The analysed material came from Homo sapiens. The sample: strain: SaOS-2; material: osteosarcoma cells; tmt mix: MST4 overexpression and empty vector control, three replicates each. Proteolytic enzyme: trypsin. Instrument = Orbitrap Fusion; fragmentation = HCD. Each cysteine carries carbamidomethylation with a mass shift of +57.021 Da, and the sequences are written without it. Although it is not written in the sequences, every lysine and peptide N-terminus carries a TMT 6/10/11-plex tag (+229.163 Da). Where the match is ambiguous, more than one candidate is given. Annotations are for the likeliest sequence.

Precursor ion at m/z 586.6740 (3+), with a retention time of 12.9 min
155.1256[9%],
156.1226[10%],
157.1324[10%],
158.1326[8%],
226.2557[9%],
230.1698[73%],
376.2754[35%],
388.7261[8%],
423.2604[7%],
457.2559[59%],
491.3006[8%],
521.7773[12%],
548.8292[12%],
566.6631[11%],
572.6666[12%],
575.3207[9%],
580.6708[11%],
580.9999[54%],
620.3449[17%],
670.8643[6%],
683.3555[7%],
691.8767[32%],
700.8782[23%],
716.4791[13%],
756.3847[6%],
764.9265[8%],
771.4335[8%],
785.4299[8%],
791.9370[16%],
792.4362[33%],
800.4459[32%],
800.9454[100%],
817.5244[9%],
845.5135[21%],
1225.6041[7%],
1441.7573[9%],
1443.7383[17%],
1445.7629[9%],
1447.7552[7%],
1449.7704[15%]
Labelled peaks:
376.2754,y1+ +K
491.3006,y2+ +D
620.3449,y3+ +E
388.7261,y4++ +R
457.2559,y5++ +H
521.7773,y6++ +E
845.5135,b3+ +KEE
423.2604,b3++
691.8767,b7++
683.3555,b7-NH3++
817.5244,a3+
580.6708,parent-H2O+++
580.9999,parent-NH3+++
230.1698,tag ion
Peptide matches:
#1 KEEHREDK (prob. 99%)
Mods: only the fixed ones | Molecular formula: C67[13C]12H131N18[15N]3O23 | Intensity explained: 46% | From protein: ATPase family AAA domain-containing protein 2 (ATAD2, Q6PL18) | Stretches of unproven order: K1-E2